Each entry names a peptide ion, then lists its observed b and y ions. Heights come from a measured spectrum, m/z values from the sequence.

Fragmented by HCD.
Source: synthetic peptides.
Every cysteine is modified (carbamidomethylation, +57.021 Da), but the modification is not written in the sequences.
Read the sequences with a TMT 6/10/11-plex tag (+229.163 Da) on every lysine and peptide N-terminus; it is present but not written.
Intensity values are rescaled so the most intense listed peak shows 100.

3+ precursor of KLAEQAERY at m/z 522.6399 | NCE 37
-----
182.081 11 <y1>
294.218 44 <b1++>
338.182 36 <y2>
350.760 24 <b2++>
386.278 41 <b3++>
450.800 78 <b4++>
467.225 8 <y3>
514.829 100 <b5++>
538.262 14 <y4>
550.347 55 <b6++>
614.869 63 <b7++>
666.321 26 <y5>
795.363 28 <y6>
866.400 27 <y7>
900.592 11 <b4>
979.484 31 <y8>
-----

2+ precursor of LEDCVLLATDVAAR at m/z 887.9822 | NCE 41
-----
175.119 59 <y1>
246.156 8 <y2>
317.193 12 <y3>
343.254 30 <b1>
416.262 100 <y4>
472.297 19 <b2>
531.289 7 <y5>
587.324 47 <b3>
632.336 5 <y6>
703.373 9 <y7>
747.354 35 <b4>
816.457 7 <y8>
846.423 40 <b5>
929.541 8 <y9>
959.507 32 <b6>
1028.610 4 <y10>
1072.591 9 <b7>
1143.628 3 <b8>
1188.641 16 <y11>
1303.667 5 <y12>
1359.703 5 <b10>
1432.710 5 <y13>
-----

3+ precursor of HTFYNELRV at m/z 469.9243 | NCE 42
-----
118.086 1 <y1>
184.118 31 <b1++>
234.642 18 <b2++>
274.187 11 <y2>
308.176 2 <b3++>
367.229 100 <b1>
387.271 33 <y3>
468.277 56 <b2>
516.314 12 <y4>
615.345 11 <b3>
630.357 30 <y5>
793.420 17 <y6>
940.489 1 <y7>
-----

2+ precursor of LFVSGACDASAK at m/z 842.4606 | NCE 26
-----
343.254 89 <b1>
376.276 53 <y1>
447.313 19 <y2>
490.323 66 <b2>
534.345 21 <y3>
589.391 77 <b3>
605.382 100 <y4>
671.337 4 <y11++>
676.423 38 <b4>
720.409 11 <y5>
733.445 14 <b5>
804.482 18 <b6>
880.440 26 <y6>
951.477 12 <y7>
964.512 9 <b7>
1008.498 41 <y8>
1079.539 80 <b8>
1095.530 89 <y9>
1150.576 13 <b9>
1194.599 42 <y10>
1237.608 15 <b10>
1308.646 17 <b11>
1341.667 66 <y11>
-----

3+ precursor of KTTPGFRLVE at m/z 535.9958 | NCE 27
-----
148.060 12 <y1>
247.129 7 <y2>
294.218 17 <b1++>
344.742 18 <b2++>
395.265 100 <b3++>
409.232 7 <y7++>
472.302 15 <b5++>
516.314 5 <y4>
545.837 9 <b6++>
817.457 44 <y7>
918.504 5 <y8>
1019.552 6 <y9>
-----

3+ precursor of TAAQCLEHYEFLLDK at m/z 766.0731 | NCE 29
-----
376.276 60 <y1>
491.303 40 <y2>
570.787 100 <b8++>
604.387 40 <y3>
652.319 60 <b9++>
716.840 80 <b10++>
717.471 40 <y4>
790.374 80 <b11++>
846.916 40 <b12++>
864.539 40 <y5>
903.458 20 <b13++>
960.972 20 <b14++>
993.582 40 <y6>
1003.508 40 <b7>
1156.645 20 <y7>
-----

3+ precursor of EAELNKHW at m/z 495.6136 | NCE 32
-----
205.097 5 <y1>
342.156 14 <y2>
350.211 2 <y3++>
359.213 3 <b1>
407.232 2 <y4++>
430.250 4 <b2>
463.774 4 <y5++>
559.292 25 <b3>
563.814 6 <y7++>
572.342 100 <b6++>
640.872 22 <b7++>
672.377 11 <b4>
699.414 3 <y3>
786.419 6 <b5>
813.457 3 <y4>
-----